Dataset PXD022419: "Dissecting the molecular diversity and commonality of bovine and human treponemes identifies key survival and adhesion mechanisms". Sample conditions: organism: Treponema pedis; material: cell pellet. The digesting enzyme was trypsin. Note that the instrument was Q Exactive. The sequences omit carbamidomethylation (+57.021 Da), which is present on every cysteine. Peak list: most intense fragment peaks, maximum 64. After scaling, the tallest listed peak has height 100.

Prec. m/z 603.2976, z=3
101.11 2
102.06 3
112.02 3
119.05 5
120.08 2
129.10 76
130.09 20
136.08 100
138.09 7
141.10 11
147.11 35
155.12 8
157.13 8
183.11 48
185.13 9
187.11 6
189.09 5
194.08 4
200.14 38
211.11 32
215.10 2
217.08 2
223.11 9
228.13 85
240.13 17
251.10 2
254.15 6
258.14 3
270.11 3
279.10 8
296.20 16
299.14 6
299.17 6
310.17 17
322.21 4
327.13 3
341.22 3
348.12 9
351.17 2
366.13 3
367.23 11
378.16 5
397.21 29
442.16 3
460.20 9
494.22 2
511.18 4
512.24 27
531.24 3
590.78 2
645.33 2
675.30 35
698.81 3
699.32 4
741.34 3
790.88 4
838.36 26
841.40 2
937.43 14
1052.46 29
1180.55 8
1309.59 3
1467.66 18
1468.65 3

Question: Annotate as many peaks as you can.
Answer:
mz,ion
147.11,y1 +K
310.17,y2 +Y
397.21,y3 +S
512.24,y4 +D
675.30,y5 +Y
838.36,y6 +Y
937.43,y7 +V
1052.46,y8 +D
1180.55,y9 +K
590.78,y9++
1309.59,y10 +E
1467.66,y12 +AS
790.88,y13++ +L
228.13,b2 +LN
341.22,b3 +L
129.10,y1-H2O
130.09,y1-NH3
494.22,y4-H2O
211.11,b2-NH3
741.34,b13-NH3++
200.14,a2
157.13,int. LA-CO
185.13,int. LA
187.11,int. DV-CO
189.09,int. SE-CO
215.10,int. DV
217.08,int. SE
223.11,int. SY-CO
240.13,int. EK-H2O
251.10,int. SY
258.14,int. EK
279.10,int. YD
299.14,int. YY-CO
299.17,int. NLA
327.13,int. YY
348.12,int. YDS-H2O
366.13,int. YDS
378.16,int. DVY
442.16,int. YYD
460.20,int. SEKD
101.11,imm(K)
102.06,imm(E)
136.08,imm(Y)

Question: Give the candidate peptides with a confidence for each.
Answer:
1. LNLASEKDVYYDSYK, probability 99%

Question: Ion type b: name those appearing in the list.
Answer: b2 and b3.

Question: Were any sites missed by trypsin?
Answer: Yes: after K7 (1 in all).

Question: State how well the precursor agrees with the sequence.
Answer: theoretical_mz=603.2965; error=+1.9 ppm.